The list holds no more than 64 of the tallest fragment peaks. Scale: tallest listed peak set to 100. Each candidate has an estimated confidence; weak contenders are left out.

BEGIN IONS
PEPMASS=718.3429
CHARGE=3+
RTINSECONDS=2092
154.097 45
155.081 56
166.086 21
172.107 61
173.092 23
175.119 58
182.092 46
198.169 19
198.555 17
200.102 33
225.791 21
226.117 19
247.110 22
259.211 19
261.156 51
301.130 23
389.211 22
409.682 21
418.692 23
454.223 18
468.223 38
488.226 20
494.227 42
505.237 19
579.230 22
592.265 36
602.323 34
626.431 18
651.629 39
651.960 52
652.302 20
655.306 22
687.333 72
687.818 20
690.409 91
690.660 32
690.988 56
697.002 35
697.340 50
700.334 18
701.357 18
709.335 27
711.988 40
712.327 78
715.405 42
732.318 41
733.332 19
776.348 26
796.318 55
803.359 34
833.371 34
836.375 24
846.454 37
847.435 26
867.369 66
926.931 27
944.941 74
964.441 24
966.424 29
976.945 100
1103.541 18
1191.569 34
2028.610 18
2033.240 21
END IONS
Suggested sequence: GRM(ox)SMKEVDEQMLNVQNK
Match probability: 55%
Not ruled out: GRMSM(ox)KEVDEQMLNVQNK (prob. 40%)
Fragment matches (top candidate):
261.156 → y2
389.211 → y3
409.682 → b7-H2O(2+)
418.692 → b7(2+)
468.223 → b8(2+)
579.230 → b5
602.323 → y5
697.002 → precursor-CH4SO(3+)
697.340 → precursor-CH4SO(3+) iso1
712.327 → precursor-H2O(3+)
715.405 → y6
776.348 → b13(2+)
833.371 → b14(2+)
836.375 → b7
846.454 → y7
1103.541 → y9

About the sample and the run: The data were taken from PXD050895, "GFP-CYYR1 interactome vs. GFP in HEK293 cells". The sample was obtained from Homo sapiens. Recorded for this sample: strain: HEK293; material: cell lysate; extract: GFP-Trap affinity pull-down. Enzyme: trypsin. Spectra were acquired by HCD fragmentation; the instrument was Q Exactive HF-X.